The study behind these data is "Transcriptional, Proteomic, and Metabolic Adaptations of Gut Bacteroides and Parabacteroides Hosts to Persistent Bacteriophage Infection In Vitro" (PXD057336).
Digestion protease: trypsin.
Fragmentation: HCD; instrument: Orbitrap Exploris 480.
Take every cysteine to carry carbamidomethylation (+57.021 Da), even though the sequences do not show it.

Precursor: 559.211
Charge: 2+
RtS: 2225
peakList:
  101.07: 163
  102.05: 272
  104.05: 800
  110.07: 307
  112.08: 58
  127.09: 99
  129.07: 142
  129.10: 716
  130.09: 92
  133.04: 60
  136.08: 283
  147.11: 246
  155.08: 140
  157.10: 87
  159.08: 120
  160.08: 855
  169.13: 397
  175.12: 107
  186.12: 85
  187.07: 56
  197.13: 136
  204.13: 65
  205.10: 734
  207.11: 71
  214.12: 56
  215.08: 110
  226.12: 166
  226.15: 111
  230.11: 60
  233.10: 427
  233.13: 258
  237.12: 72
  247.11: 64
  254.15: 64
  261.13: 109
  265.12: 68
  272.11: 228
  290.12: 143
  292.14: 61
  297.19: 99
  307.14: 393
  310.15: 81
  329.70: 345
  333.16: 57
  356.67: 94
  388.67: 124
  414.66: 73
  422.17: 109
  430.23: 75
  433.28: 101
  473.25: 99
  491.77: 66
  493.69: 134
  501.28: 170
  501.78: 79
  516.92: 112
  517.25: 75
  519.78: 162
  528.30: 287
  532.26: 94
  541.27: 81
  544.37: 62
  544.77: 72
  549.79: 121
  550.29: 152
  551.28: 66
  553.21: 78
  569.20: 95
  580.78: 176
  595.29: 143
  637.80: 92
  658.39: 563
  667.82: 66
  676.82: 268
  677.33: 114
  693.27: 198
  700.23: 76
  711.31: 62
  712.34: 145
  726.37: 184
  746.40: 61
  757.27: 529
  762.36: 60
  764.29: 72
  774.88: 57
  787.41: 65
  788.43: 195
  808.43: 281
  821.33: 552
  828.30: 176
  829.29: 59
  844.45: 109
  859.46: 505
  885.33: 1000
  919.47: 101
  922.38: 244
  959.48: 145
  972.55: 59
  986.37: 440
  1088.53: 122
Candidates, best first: {"MTGAGMM[+15.9949]DCK": "75%", "MTGAGM[+15.9949]MDCK": "25%"}
The peaks do not settle the modification site.
Neutral mass: 1116.407 Da
Fragment annotation (best match): {"y1": 147.11, "y2": 307.14, "y3": 422.17, "y4": 569.20, "y6": 757.27, "y7": 828.30, "y7 2+": 414.66, "y8": 885.33, "y9": 986.37, "y9 2+": 493.69, "b2": 233.10, "b3": 290.12, "y1-H2O": 129.10, "y1-NH3": 130.09, "y6-CH4SO": 693.27, "y8-CH4SO": 821.33, "y9-CH4SO": 922.38, "b2-H2O": 215.08, "b3-H2O": 272.11, "a2": 205.10, "internal TGA": 230.11, "imm(M)": 104.05, "imm(C(cam))": 133.04}